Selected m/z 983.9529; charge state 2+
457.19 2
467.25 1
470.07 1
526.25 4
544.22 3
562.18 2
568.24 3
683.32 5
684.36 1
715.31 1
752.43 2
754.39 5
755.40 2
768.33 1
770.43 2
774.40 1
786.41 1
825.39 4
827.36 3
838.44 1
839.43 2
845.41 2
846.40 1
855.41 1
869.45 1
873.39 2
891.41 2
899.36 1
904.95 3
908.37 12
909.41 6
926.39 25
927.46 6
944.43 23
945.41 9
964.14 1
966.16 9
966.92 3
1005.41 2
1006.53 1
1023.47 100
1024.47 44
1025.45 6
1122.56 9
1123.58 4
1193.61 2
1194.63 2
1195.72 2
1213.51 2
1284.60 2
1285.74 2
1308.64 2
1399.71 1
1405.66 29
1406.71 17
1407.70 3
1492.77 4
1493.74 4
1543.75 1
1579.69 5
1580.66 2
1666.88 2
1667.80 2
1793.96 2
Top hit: SAAASSSPDAVPTAADTYER - 99%
PTMs: none
Elemental formula: C81H127N23O34
Monoisotopic mass: 1965.8916 Da
Precursor error: -0.2 ppm
Explained intensity: 81%
Bonds covered: 14 of 19
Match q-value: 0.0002
Neutral mass: 1965.891 Da
Order taken from the database: S1-A2, A3-S5, Y18-R20
Identified fragments:
467.25 y3
568.24 y4
683.32 y5
754.39 y6
825.39 y7
926.39 y8
1023.47 y9
1122.56 y10
1193.61 y11
1308.64 y12
1405.66 y13
1492.77 y14
1579.69 y15
904.95 y18 2+
562.18 b7
845.41 b10
944.43 b11
1284.60 b15
908.37 y8-H2O
1005.41 y9-H2O
544.22 b7-H2O
827.36 b10-H2O
684.36 y5 13C
755.40 y6 13C
846.40 b10 13C
945.41 b11 13C
1024.47 y9 13C
1123.58 y10 13C
1406.71 y13 13C
1493.74 y14 13C
1580.66 y15 13C

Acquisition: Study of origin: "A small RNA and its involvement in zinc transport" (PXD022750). Sample: Haloferax volcanii. The sample: strain: H66; genotype: wild type; material: cells; extract: cytosolic fraction; medium: Hv-Ca medium with uracil; time: exponential phase (OD650 0.6-0.74). The digest was prepared with trypsin. Instrument and fragmentation method: LTQ Orbitrap Velos, CID. The fragment scans are low resolution (about ±0.5 m/z).